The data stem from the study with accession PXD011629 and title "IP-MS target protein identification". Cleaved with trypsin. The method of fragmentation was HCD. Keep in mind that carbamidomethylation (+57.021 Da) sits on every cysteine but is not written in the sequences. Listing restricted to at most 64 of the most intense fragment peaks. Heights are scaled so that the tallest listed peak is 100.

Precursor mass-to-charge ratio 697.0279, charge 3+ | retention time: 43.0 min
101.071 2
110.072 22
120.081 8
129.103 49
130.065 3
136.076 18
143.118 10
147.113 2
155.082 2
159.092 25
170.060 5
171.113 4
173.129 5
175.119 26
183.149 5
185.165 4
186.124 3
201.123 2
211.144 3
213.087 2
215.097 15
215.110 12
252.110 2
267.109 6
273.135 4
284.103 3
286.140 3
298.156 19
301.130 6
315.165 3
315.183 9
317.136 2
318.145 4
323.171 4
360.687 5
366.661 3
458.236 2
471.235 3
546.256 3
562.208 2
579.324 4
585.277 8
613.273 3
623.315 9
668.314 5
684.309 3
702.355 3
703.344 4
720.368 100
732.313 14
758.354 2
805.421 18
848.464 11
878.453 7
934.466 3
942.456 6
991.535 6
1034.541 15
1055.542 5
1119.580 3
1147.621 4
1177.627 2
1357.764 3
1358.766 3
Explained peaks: H immonium at 110.072 | Y immonium at 136.076 | a2 at 143.118 | int PG at 155.082 | W immonium at 159.092 | b2 at 171.113 | y1 at 175.119 | int PL-CO at 183.149 | int PL at 211.144 | int HN at 252.110 | int YH-CO at 273.135 | int YH at 301.130 | int WK at 315.183 | int PGY at 318.145 | y6++ at 360.687 | b6++ at 366.661 | b4 at 471.235 | int PGYLD at 546.256 | int YHNM(+15.99) at 562.208 | b5 at 585.277 | y5 at 623.315 | b6-CH4SO at 668.314 | y6-H2O at 702.355 | y6-NH3 at 703.344 | y6 at 720.368 | b6 at 732.313 | y7 at 848.464 | y14++ at 878.453 | b8 at 942.456 | b9-CH4SO at 991.535 | y8 at 1034.541 | b9 at 1055.542 | y9 at 1147.621 | y11 at 1357.764 | y11 iso1 at 1358.766
Proposed sequence: AVYHNM(+15.99)PLIWKPGYLDR [0.99]
Modified residues: oxidation on M6
Formula: C98H145N25O24S
Calculated monoisotopic mass: 2088.0615 Da
Precursor mass error: +0.2 ppm
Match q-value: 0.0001
From protein: Small ribosomal subunit protein mS27 (MRPS27, Q92552)
Protein positions: 242-258
Taxon: Homo sapiens
Observed mass: 2088.062 Da
Residues the ladder does not order: A1-V2, P7-L8, G13-D16
Apparently also in the isolation window: HEGFAAALGDGKEPEGIFSR (3+, m/z 696.68): b2 at 267.109 | y5 at 579.324 | b6 at 613.273 | b7 at 684.309 | y7 at 805.421 | y8 at 934.466 | y10 at 1119.580